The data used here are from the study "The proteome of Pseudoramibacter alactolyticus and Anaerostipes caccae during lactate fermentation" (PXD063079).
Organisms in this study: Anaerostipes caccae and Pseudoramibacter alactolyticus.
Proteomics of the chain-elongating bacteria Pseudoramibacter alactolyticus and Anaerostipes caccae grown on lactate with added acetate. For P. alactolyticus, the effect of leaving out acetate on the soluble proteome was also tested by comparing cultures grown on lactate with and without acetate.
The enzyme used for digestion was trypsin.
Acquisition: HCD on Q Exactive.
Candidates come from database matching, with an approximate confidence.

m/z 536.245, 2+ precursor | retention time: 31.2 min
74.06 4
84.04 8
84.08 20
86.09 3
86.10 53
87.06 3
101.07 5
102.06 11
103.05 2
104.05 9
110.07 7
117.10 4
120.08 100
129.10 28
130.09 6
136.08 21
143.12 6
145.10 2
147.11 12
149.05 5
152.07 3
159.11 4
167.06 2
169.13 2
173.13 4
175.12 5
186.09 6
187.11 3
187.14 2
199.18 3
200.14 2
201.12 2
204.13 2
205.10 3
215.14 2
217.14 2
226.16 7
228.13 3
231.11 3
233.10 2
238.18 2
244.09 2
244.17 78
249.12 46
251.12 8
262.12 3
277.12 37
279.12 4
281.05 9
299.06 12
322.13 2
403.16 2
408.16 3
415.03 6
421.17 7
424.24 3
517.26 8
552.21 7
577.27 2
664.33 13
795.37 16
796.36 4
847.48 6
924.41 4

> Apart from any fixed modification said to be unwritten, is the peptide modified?
Negative.

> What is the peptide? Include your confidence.
- FEMFGTDPK	firm, 99%

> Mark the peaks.
74.06 is imm. T, 84.04 is imm. E-H2O, 84.08 is imm. K-NH3, 102.06 is imm. E, 104.05 is imm. M, 120.08 is imm. F, 129.10 is y(1)-H2O+, 130.09 is y(1)-NH3+, 147.11 is y(1)+, 205.10 is internal-FG, 226.16 is y(2)-H2O+, 244.17 is y(2)+, 249.12 is a(2)+, 251.12 is internal-MF-CO, 277.12 is b(2)+, 279.12 is internal-MF, 408.16 is b(3)+, 421.17 is internal-FGTD, 517.26 is y(5)+, 664.33 is y(6)+, 795.37 is y(7)+, 924.41 is y(8)+

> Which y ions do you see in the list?
y1, y2, y5, y6, y7 and y8.

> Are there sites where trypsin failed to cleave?
No missed cleavages.